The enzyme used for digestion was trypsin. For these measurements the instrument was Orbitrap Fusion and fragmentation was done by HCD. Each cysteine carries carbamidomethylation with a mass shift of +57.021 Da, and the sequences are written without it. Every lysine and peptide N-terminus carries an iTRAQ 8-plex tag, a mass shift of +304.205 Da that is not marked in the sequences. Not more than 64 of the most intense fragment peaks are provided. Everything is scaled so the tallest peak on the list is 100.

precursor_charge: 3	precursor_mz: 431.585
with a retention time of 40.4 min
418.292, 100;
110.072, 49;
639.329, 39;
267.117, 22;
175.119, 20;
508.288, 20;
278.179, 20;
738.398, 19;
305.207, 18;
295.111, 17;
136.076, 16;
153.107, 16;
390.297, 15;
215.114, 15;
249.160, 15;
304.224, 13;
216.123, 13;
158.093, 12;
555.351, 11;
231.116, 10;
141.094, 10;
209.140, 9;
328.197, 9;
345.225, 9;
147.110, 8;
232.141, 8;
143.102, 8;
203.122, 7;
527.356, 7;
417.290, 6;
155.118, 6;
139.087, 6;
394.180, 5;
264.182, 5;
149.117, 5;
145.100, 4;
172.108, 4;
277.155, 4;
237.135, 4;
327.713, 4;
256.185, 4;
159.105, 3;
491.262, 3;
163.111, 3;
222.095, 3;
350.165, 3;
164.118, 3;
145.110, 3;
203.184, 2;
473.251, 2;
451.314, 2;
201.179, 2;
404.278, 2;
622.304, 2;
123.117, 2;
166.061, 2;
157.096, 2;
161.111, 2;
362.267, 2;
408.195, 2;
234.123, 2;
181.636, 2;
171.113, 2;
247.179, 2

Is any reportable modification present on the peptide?
Negative.

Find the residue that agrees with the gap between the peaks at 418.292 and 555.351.
The observed gap, 137.059, agrees with the residue mass of histidine (H), 137.059.

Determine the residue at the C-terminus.
That is arginine (R).

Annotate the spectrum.
175.119: y1
232.141: y2
345.225: y3
508.288: y4
639.329: y5
738.398: y6
418.292: b1
555.351: b2
278.179: b2²⁺
327.713: b3²⁺
158.093: y1-NH3
215.114: y2-NH3
328.197: y3-NH3
491.262: y4-NH3
622.304: y5-NH3
527.356: a2
171.113: int(IG)
203.122: int(VM-CO)
209.140: int(HV-CO)
231.116: int(VM)
237.135: int(HV)
249.160: int(YI-CO)
267.117: int(MY-CO)
277.155: int(YI)
295.111: int(MY)
394.180: int(VMY)
408.195: int(MYI)
110.072: imm. H
136.076: imm. Y

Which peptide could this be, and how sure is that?
LHVMYIGR
Chance of being right: 99%

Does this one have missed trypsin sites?
The peptide contains none.

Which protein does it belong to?
Titin (A0A480SN35), residues 25423 to 25430; the same sequence is also encoded elsewhere (other genes: 18).

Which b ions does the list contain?
b1, b2 and b3.